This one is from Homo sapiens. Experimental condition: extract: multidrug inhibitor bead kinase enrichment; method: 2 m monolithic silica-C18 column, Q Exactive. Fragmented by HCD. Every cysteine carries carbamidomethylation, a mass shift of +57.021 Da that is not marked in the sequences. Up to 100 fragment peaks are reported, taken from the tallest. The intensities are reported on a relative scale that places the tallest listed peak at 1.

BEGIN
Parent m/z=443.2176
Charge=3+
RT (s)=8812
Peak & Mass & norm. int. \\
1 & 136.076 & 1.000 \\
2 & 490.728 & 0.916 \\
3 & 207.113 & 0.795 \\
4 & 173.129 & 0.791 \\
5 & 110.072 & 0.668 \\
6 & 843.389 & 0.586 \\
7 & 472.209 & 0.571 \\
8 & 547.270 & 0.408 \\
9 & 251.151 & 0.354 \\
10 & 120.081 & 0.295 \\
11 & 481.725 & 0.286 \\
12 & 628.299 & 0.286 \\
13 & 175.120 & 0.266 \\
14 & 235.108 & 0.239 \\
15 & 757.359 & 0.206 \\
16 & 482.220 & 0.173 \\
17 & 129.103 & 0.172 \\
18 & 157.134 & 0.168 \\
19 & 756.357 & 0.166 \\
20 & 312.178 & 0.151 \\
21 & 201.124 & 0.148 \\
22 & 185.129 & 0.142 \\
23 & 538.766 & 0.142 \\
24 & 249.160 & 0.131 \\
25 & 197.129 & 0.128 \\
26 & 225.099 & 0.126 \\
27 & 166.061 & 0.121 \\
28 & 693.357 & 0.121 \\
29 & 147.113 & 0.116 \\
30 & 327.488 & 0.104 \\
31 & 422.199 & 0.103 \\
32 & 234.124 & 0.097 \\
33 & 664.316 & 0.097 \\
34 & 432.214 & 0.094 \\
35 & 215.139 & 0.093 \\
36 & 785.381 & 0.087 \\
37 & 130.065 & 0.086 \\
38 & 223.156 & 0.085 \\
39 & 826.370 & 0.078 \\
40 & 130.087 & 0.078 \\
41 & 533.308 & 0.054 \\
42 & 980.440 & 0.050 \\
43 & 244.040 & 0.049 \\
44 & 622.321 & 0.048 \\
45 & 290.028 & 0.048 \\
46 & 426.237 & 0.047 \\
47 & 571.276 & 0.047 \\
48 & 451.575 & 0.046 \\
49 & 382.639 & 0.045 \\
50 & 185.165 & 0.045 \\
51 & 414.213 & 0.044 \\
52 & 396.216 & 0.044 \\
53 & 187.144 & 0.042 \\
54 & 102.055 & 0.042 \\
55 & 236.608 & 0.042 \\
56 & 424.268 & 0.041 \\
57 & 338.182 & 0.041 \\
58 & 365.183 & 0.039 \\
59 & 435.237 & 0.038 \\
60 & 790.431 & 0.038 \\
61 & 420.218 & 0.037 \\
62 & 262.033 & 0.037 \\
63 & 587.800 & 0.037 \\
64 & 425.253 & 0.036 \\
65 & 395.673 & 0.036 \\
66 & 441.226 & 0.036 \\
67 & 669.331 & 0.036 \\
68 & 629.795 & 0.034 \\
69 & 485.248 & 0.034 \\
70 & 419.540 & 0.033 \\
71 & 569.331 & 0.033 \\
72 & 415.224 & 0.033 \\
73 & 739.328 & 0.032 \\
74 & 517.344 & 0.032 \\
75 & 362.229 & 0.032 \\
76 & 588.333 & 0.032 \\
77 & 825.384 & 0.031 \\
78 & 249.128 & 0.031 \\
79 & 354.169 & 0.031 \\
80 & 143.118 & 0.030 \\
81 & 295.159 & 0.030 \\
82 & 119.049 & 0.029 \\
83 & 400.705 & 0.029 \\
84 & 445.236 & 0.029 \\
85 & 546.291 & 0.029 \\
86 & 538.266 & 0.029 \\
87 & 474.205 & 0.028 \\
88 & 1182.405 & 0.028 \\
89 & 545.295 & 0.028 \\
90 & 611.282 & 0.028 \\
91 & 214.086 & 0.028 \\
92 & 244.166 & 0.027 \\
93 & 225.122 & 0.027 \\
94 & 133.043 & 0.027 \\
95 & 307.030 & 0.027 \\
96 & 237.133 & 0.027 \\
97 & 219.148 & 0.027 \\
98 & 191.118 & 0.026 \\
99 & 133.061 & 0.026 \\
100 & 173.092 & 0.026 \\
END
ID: AYIHSQGVCHR 99%
Molecular formula: C56H86N20O16S | Intensity explained: 63% | Bond coverage: 10 of 10 | Organism: Homo sapiens | Stretches of unproven order: none
What each peak is: y1 +R 175.120, y2 +H 312.178, y3 +C 472.209, y3++ 236.608, y4 +V 571.276, y5 +G 628.299, y6 +Q 756.357, y7 +S 843.389, y7++ 422.199, y8 +H 980.440, y8++ 490.728, y8+++ 327.488, y9++ +I 547.270, y9+++ 365.183, y10+++ +Y 419.540, b2 +AY 235.108, b4 +IH 485.248, b7 +SQG 757.359, y6-NH3 739.328, y7-H2O 825.384, y7-NH3 826.370, y8-H2O++ 481.725, y9-H2O++ 538.266, b4-H2O++ 234.124, a2 207.113, p++ 664.316, internal-IH-CO 223.156, internal-HS 225.099, internal-IH 251.151, internal-IHS 338.182, internal-YIH 414.213, immonium H 110.072, immonium C(cam) 133.043, immonium Y 136.076